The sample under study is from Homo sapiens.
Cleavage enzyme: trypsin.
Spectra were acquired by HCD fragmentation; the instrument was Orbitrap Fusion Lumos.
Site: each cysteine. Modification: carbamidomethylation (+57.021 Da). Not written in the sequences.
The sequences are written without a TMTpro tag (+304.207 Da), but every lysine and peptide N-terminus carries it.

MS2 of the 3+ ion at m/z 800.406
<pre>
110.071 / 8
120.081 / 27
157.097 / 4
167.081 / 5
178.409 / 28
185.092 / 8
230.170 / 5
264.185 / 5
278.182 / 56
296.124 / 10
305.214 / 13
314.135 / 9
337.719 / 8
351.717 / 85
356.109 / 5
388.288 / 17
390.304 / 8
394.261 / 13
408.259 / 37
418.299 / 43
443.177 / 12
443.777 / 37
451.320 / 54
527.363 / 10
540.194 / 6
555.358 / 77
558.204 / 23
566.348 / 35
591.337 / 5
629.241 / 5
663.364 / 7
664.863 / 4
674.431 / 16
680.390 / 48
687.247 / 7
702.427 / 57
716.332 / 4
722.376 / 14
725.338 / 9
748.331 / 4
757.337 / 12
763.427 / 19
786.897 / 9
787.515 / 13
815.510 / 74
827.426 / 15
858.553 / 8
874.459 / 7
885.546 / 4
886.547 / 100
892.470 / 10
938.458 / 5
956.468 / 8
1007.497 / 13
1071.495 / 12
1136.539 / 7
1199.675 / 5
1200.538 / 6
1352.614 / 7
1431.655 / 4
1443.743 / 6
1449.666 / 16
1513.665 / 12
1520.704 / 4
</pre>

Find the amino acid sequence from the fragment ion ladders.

Precursor m/z 800.406, charge 3+, neutral mass 2398.196 Da.

y ladder, read from the C-terminal end, beginning with water plus a proton (19.018):
y1 451.320: +432.302 = K(+304.21)
y2 566.348: +115.028 = D
y3 680.390: +114.042 = N
y4 827.426: +147.036 = M(+15.99)
y5 956.468: +129.042 = E
y6 1071.495: +115.027 = D
y7 1200.538: +129.043 = E
y ion 1513.665: +313.127 = a gap, not read here
Delta mass, final y ion to intact peptide (MH+): 885.54 = a gap, not read here

Take a proton (1.007) as the start and read the b series from the N-terminus:
b1 418.299: +417.292 = L/I with the terminal +304.21
b2 555.358: +137.059 = H
b3 702.427: +147.069 = F
b4 815.510: +113.083 = L/I
b5 886.547: +71.037 = A
b ion 1199.675: +313.128 = a gap, not read here
b ion 1443.743: +244.068 = possibly D + E

So far the sequence reads LHFLA<gap 313.128>EDEM(+15.99)NDK, with masses in place of the unread parts. Leu and Ile weigh the same, so both are written L.

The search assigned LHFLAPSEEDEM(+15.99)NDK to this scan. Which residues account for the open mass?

313.128 Da is PSE, whose residues add up to 313.127.
The whole peptide comes to 2398.197 Da, against 2398.196 measured.

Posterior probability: 99%
Matched peaks:
b5: 886.547
b3++: 351.717
b2: 555.358
b4: 815.510
b3: 702.427
b2++: 278.182
y1: 451.320
y3: 680.390
b1: 418.299
b5++: 443.777
b4++: 408.259
y2: 566.348
Imm-F: 120.081
int. PSEED: 558.204
y4-CH4SO: 763.427
a3: 674.431
y10-CH4SO: 1449.666
y4: 827.426
b10++: 722.376
cleaved tag: 305.214
y6-CH4SO: 1007.497
a4: 787.515
int. PSEE: 443.177
y10: 1513.665
y10++: 757.337
y6: 1071.495
int. PSE-H2O: 296.124
y5-CH4SO: 892.470
a2: 527.363
b11++: 786.897
y10-CH4SO++: 725.338
int. PSE: 314.135
int. PS: 185.092
a1: 390.304
y5: 956.468
Imm-H: 110.071
a5: 858.553
y7-CH4SO: 1136.539
int. PSEEDE: 687.247
y3-NH3: 663.364
y9-CH4SO: 1352.614
b10: 1443.743
y7: 1200.538
y5-H2O: 938.458
b8: 1199.675
int. PS-H2O: 167.081
b8-H2O++: 591.337
y10-H2O++: 748.331
b9++: 664.863
int. PS-CO: 157.097
y11-CH4SO: 1520.704